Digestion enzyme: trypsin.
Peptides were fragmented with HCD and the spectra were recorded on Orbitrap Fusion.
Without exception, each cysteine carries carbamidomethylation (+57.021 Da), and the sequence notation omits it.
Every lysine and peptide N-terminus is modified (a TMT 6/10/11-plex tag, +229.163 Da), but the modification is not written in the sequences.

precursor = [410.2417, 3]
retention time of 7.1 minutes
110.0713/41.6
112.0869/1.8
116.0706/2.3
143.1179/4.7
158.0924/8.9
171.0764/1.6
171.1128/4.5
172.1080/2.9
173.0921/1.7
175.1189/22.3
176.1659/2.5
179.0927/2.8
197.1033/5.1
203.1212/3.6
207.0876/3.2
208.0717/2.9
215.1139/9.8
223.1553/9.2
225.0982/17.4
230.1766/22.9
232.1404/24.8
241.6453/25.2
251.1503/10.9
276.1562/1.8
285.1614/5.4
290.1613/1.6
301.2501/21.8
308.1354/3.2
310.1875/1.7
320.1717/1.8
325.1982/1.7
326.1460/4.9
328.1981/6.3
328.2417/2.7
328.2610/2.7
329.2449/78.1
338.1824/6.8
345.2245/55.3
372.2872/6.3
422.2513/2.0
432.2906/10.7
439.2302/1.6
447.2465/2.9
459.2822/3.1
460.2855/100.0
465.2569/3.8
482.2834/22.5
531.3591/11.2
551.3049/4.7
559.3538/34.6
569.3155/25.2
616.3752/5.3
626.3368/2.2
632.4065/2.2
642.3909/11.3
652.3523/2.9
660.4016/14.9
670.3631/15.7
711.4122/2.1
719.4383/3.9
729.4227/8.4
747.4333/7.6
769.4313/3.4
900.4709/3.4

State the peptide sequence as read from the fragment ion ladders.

Precursor record: m/z 410.2417 | charge 3+ | neutral mass 1227.703 Da.

y series read C-terminus first; origin at water plus a proton (19.018):
y1 175.1189: +156.1011 = R
y2 232.1404: +57.0215 = G
y3 345.2245: +113.0841 = L/I
y4 482.2834: +137.0589 = H
y5 569.3155: +87.0321 = S
y6 670.3631: +101.0476 = T
y7 769.4313: +99.0682 = V
y8 900.4709: +131.0396 = M
MH+ exceeds the last y ion by 328.24, corresponding to V with the terminal +229.16

From a start of one proton (1.007), the b ions read from the N-terminal end:
b ion 660.4016: +659.3943 = a gap of unknown composition
b ion 747.4333: +87.0317 = S

The spectrum matches VMVTSHLGR, whose calculated mass is 1227.696 Da. Telling L from I takes more than these masses.

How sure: high, 99%
Ion assignments:
175.1189,y1
232.1404,y2
345.2245,y3
482.2834,y4
241.6453,y4++
569.3155,y5
285.1614,y5++
670.3631,y6
769.4313,y7
900.4709,y8
660.4016,b4
747.4333,b5
158.0924,y1-NH3
215.1139,y2-NH3
328.1981,y3-NH3
465.2569,y4-NH3
551.3049,y5-H2O
276.1562,y5-H2O++
652.3523,y6-H2O
642.3909,b4-H2O
729.4227,b5-H2O
143.1179,int LG-CO
171.1128,int LG
197.1033,int SH-CO
207.0876,int SH-H2O
223.1553,int HL-CO
225.0982,int SH
251.1503,int HL
308.1354,int TSH-H2O
320.1717,int SHL-H2O
326.1460,int TSH
338.1824,int SHL
439.2302,int TSHL
110.0713,imm H
112.0869,imm R-NH3